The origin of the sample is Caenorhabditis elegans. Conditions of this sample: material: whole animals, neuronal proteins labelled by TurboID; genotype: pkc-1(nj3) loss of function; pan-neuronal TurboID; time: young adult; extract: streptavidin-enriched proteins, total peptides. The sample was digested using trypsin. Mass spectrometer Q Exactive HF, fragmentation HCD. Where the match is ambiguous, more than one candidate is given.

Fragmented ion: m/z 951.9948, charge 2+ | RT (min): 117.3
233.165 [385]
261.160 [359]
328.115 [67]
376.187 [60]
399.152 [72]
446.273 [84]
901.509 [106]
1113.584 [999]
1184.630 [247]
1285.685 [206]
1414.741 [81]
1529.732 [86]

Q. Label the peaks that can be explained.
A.
- 446.273: y_4
- 901.509: y_8
- 1113.584: y_10
- 1184.630: y_11
- 1285.685: y_12
- 1414.741: y_13
- 1529.732: y_14
- 261.160: b_2
- 233.165: a_2
- 376.187: internal-FID

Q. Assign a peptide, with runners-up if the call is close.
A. IFIDETAPDNVLEVTAR (prob. 0.99)

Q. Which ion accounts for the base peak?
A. What appears at m/z 1113.584 is y_10, namely the last 10 residues (PDNVLEVTAR), charge 1+.